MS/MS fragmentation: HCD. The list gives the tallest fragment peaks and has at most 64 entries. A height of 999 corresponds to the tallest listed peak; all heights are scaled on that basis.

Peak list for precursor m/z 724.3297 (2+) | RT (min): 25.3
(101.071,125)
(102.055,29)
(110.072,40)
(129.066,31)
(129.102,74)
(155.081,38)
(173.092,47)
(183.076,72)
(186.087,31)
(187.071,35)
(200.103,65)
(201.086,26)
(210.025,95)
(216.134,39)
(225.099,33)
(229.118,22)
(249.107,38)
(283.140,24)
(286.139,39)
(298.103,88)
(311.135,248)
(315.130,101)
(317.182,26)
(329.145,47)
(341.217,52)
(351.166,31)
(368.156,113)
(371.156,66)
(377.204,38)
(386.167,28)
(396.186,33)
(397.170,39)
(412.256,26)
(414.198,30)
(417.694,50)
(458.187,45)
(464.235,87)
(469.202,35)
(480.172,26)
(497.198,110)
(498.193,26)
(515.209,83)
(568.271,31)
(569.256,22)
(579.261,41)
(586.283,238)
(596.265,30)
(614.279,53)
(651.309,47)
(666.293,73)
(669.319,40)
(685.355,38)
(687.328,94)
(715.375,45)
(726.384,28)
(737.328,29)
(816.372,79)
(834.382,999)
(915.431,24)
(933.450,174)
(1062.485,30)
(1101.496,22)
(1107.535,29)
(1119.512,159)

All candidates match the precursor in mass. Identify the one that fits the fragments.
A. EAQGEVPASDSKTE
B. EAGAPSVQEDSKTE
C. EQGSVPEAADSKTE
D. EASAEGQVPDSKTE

A; EAQGEVPASDSKTE. Matched b and y ions by option: 16 for A, 7 for B, 5 for C and 5 for D.

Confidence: 0.99
Peak annotations: 249.107 [y2]; 377.204 [y3]; 464.235 [y4]; 579.261 [y5]; 666.293 [y6]; 737.328 [y7]; 834.382 [y8]; 417.694 [y8++]; 933.450 [y9]; 1062.485 [y10]; 1119.512 [y11]; 201.086 [b2]; 329.145 [b3]; 386.167 [b4]; 515.209 [b5]; 614.279 [b6]; 816.372 [y8-H2O]; 1101.496 [y11-H2O]; 183.076 [b2-H2O]; 311.135 [b3-H2O]; 368.156 [b4-H2O]; 497.198 [b5-H2O]; 596.265 [b6-H2O]; 102.055 [a1]; 173.092 [a2]; 586.283 [a6]; 186.087 [internal QG]; 187.071 [internal GE]; 200.103 [internal AQ]; 216.134 [internal SK]; 229.118 [internal EV]; 286.139 [internal GEV]; 315.130 [internal QGE]; 317.182 [internal SKT]; 371.156 [internal PASD]; 414.198 [internal QGEV]; 458.187 [internal PASDS]; 101.071 [Q immonium]